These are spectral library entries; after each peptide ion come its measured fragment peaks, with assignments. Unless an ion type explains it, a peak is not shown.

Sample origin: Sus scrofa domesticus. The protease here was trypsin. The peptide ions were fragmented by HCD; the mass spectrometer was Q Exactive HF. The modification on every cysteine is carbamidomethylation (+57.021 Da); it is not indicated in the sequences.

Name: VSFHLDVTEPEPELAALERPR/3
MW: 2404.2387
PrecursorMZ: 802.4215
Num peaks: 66
175.119 58 y1
187.108 47 b2
199.108 78 internal-EP-CO
214.640 52 y3^2+
215.103 29 internal-DV
223.156 99 internal-HL-CO
227.102 193 internal-EP
231.097 29 internal-TE
251.150 137 internal-HL
257.140 81 internal-FH-CO
272.172 136 y2
285.135 168 internal-FH
340.188 59 internal-PEL
354.157 42 internal-SFH-H2O
366.177 87 internal-HLD
372.167 101 internal-SFH
398.219 50 internal-FHL
428.275 111 y3
443.241 287 a4
463.282 112 y8^2+
465.245 41 internal-HLDV
471.235 341 b4
485.253 59 internal-SFHL
513.248 54 internal-FHLD
556.328 108 a5
557.321 77 y4
567.820 84 y10-NH3^2+
576.330 621 y10^2+
584.320 199 b5
637.324 28 internal-PEPELA
653.370 38 y5-NH3
670.400 61 y5
680.864 28 y12-NH3^2+
689.378 719 y12^2+
691.366 254 y18^3+
699.342 222 b6
724.410 75 y6-NH3
740.387 52 y19^3+
741.439 69 y6
744.894 59 y13-H2O^2+
745.386 30 y13-NH3^2+
753.897 103 y13^2+
780.402 28 b7-H2O
795.445 93 y7-NH3
798.416 140 b7
804.423 398 y14^2+
804.924 433 y14^2+ isotope
812.474 87 y7
844.947 37 y15-H2O^2+
853.957 573 y15^2+
881.453 69 b8-H2O
899.467 30 b8
902.469 35 y16-H2O^2+
902.954 71 y16-NH3^2+
908.530 59 y8-NH3
911.471 999 y16^2+
925.559 57 y8
968.012 783 y17^2+
1010.497 59 b9-H2O
1028.508 115 b9
1036.542 130 y18^2+
1134.623 146 y10-NH3
1151.653 139 y10
1254.603 50 b11
1360.714 114 y12-NH3
1377.747 112 y12
Estimated confidence: 99%

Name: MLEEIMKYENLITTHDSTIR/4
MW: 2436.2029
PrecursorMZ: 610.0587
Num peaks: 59
175.120 100 y1
197.129 38 internal-IT-H2O
200.140 50 internal-NL-CO
215.140 173 internal-IT
217.137 999 a2
228.135 41 internal-NL
231.098 80 internal-EE-CO
239.114 27 internal-TH
241.082 84 internal-EE-H2O
243.134 176 internal-LE
244.094 33 internal-EN
245.132 197 b2
253.094 31 internal-HD
259.093 216 internal-EE
260.142 92 internal-MK
265.119 38 internal-YE-CO
293.114 55 internal-YE
357.177 40 internal-ENL
364.689 240 y6^2+
372.177 190 internal-LEE
374.175 67 b3
407.157 97 internal-YEN
415.212 97 y7^2+
465.736 152 y8^2+
476.283 370 y4
503.215 58 b4
520.238 67 internal-YENL
522.280 95 y9^2+
535.251 31 internal-KYEN
564.296 49 y14^3+
578.816 28 y10^2+
591.310 358 y5
607.980 25 y15^3+
616.299 30 b5
635.841 55 y11^2+
688.686 44 y17^3+
691.355 30 y12-H2O^2+
700.364 59 y12^2+
711.348 27 y6-NH3
728.369 331 y6
731.701 36 y18^3+
732.036 63 y18^3+ isotope
769.396 30 y19^3+
773.385 29 y13-NH3^2+
781.893 116 y13^2+
782.395 136 y13^2+ isotope
829.417 354 y7
837.434 26 y14-NH3^2+
845.942 115 y14^2+
846.444 138 y14^2+ isotope
875.438 26 b7
911.462 94 y15^2+
912.458 110 y8-H2O
930.464 919 y8
1043.548 282 y9
1156.638 70 y10
1270.680 87 y11
1399.729 49 y12
1562.781 56 y13
Estimated confidence: 99%